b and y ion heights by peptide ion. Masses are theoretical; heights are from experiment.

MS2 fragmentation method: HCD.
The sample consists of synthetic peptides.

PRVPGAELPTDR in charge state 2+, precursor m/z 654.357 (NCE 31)
(175.119,100) "y_1"
(254.161,42) "b_2"
(290.146,5) "y_2"
(353.230,16) "b_3"
(478.246,8) "y_9²⁺"
(488.246,12) "y_4"
(567.301,3) "b_11²⁺"
(601.330,35) "y_5"
(605.831,11) "y_11²⁺"
(707.383,44) "b_7"
(730.373,13) "y_6"
(820.468,39) "b_8"
(858.432,7) "y_8"
(955.484,72) "y_9"
(1054.553,31) "y_10"
(1133.595,74) "b_11"

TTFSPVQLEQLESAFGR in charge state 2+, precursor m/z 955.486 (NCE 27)
(175.119,2) "y_1"
(203.103,18) "b_2"
(232.140,16) "y_2"
(350.171,11) "b_3"
(379.209,17) "y_3"
(437.203,21) "b_4"
(450.246,11) "y_4"
(534.256,5) "b_5"
(537.278,31) "y_5"
(633.324,7) "b_6"
(639.328,6) "y_11²⁺"
(666.321,30) "y_6"
(688.862,2) "y_12²⁺"
(737.388,100) "y_13²⁺"
(761.383,6) "b_7"
(779.405,24) "y_7"
(780.904,39) "y_14²⁺"
(854.439,9) "y_15²⁺"
(874.467,6) "b_8"
(907.463,31) "y_8"
(1003.509,4) "b_9"
(1036.506,58) "y_9"
(1131.568,3) "b_10"
(1149.590,54) "y_10"
(1244.652,3) "b_11"
(1277.648,51) "y_11"
(1373.695,1) "b_12"
(1376.717,15) "y_12"
(1473.770,96) "y_13"
(1560.802,25) "y_14"
(1707.870,6) "y_15"

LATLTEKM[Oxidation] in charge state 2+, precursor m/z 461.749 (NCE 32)
(166.053,100) "y_1"
(185.128,53) "b_2"
(286.176,13) "b_3"
(294.148,52) "y_2"
(319.165,6) "y_5²⁺"
(423.191,20) "y_3"
(524.238,83) "y_4"
(637.323,23) "y_5"
(738.370,35) "y_6"
(809.407,24) "y_7"

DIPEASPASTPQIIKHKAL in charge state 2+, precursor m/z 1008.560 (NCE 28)
(229.118,2) "b_2"
(326.171,1) "b_3"
(331.234,6) "y_3"
(455.214,2) "b_4"
(468.293,7) "y_4"
(526.251,6) "b_5"
(596.388,8) "y_5"
(613.283,6) "b_6"
(702.422,12) "y_13²⁺"
(709.472,6) "y_6"
(745.938,7) "y_14²⁺"
(781.457,7) "y_15²⁺"
(845.978,1) "y_16²⁺"
(894.504,100) "y_17²⁺"
(907.494,8) "b_17²⁺"
(943.013,5) "b_18²⁺"
(951.046,7) "y_18²⁺"
(969.452,2) "b_10"
(1047.667,15) "y_9"
(1148.715,4) "y_10"
(1235.747,3) "y_11"
(1306.784,1) "y_12"
(1403.837,15) "y_13"
(1490.869,3) "y_14"

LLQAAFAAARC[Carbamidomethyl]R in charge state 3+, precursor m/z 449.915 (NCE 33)
(175.119,7) "y_1"
(227.175,8) "b_2"
(317.166,3) "y_5²⁺"
(335.150,2) "y_2"
(352.685,8) "y_6²⁺"
(355.234,1) "b_3"
(426.219,12) "y_7²⁺"
(461.737,22) "y_8²⁺"
(497.256,56) "y_9²⁺"
(561.285,100) "y_10²⁺"
(562.288,14) "y_4"
(617.827,26) "y_11²⁺"
(633.325,2) "y_5"
(704.362,3) "y_6"
(851.430,2) "y_7"
(922.468,2) "y_8"

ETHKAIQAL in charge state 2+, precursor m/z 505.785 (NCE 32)
(132.102,100) "y_1"
(203.139,93) "y_2"
(231.098,7) "b_2"
(331.198,12) "y_3"
(340.690,9) "b_6²⁺"
(368.156,28) "b_3"
(390.740,30) "y_7²⁺"
(404.719,12) "b_7²⁺"
(440.238,21) "b_8²⁺"
(441.264,17) "y_8²⁺"
(496.251,18) "b_4"
(567.289,55) "b_5"
(643.414,27) "y_6"
(680.373,37) "b_6"
(780.473,28) "y_7"
(808.431,34) "b_7"
(879.468,17) "b_8"

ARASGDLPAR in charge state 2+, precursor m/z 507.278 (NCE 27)
(175.119,16) "y_1"
(228.146,6) "b_2"
(343.209,5) "y_3"
(384.704,2) "b_8²⁺"
(456.293,100) "y_4"
(558.263,98) "b_6"
(628.341,3) "y_6"
(671.347,15) "b_7"
(715.373,6) "y_7"
(786.410,17) "y_8"
(839.437,14) "b_9"

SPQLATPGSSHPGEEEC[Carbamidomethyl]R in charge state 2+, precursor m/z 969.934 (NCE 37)
(175.119,5) "y_1"
(185.092,11) "b_2"
(313.151,31) "b_3"
(335.150,23) "y_2"
(426.235,31) "b_4"
(464.192,13) "y_3"
(497.272,20) "b_5"
(593.235,13) "y_4"
(671.278,13) "y_12²⁺"
(779.299,8) "y_6"
(876.352,82) "y_7"
(1100.443,8) "y_9"
(1187.475,5) "y_10"
(1244.496,8) "y_11"
(1341.549,100) "y_12"
(1442.596,19) "y_13"
(1513.634,18) "y_14"
(1626.718,5) "y_15"

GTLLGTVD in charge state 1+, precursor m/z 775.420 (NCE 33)
(159.076,17) "b_2"
(233.113,47) "y_2"
(272.160,100) "b_3"
(334.161,7) "y_3"
(385.245,30) "b_4"
(391.182,10) "y_4"
(442.266,10) "b_5"
(504.266,17) "y_5"
(543.314,13) "b_6"
(617.350,3) "y_6"
(642.382,3) "b_7"